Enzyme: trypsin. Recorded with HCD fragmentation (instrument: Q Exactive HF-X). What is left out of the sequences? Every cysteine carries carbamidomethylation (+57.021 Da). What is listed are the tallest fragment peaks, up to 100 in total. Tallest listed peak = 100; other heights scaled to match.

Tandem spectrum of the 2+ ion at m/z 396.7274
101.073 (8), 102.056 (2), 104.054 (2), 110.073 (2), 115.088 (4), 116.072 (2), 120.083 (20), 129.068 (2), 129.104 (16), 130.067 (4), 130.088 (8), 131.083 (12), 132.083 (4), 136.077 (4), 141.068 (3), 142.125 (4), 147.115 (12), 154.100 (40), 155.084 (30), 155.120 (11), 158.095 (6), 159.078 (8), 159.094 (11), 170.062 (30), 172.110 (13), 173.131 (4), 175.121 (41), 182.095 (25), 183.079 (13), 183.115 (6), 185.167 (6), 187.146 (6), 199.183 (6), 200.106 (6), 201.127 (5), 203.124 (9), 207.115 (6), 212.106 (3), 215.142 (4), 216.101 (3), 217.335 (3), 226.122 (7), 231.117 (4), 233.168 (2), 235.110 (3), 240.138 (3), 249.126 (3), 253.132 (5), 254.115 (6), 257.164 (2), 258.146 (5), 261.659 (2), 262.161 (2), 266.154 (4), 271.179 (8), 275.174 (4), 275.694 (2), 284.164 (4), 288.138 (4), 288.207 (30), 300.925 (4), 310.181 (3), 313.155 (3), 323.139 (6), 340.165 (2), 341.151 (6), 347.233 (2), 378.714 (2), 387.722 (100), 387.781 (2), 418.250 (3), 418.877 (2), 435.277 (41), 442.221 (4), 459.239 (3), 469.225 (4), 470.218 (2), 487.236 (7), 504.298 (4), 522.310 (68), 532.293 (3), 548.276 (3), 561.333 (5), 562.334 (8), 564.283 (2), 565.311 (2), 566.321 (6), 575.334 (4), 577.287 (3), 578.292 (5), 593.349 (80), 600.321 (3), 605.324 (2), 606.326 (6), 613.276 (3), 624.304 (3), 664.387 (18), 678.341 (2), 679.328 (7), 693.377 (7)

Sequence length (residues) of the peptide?
It contains 7 residues.

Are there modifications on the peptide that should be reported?
No modifications to list.

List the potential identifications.
1) QAASFIR - secure

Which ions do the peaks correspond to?
a1 at 101.073, immonium F at 120.083, AS-CO internal at 131.083, AS-H2O internal at 141.068, y1-NH3 at 158.095, AS internal at 159.078, a2 at 172.110, y1 at 175.121, b2-H2O at 182.095, b2-NH3 at 183.079, b2 at 200.106, SF-CO internal at 207.115, SF internal at 235.110, b3-H2O at 253.132, b3-NH3 at 254.115, y4²⁺ at 261.659, y2-NH3 at 271.179, y2 at 288.207, b4-H2O at 340.165, b4-NH3 at 341.151, precursor-H2O²⁺ at 387.722, y3-NH3 at 418.250, y3 at 435.277, b5-H2O at 487.236, y4-H2O at 504.298, y4 at 522.310, y5-H2O at 575.334, y5 at 593.349, b6-H2O at 600.321, y6 at 664.387

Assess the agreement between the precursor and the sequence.
Referenced to the computed m/z of 396.7218, the error is +14.2 ppm.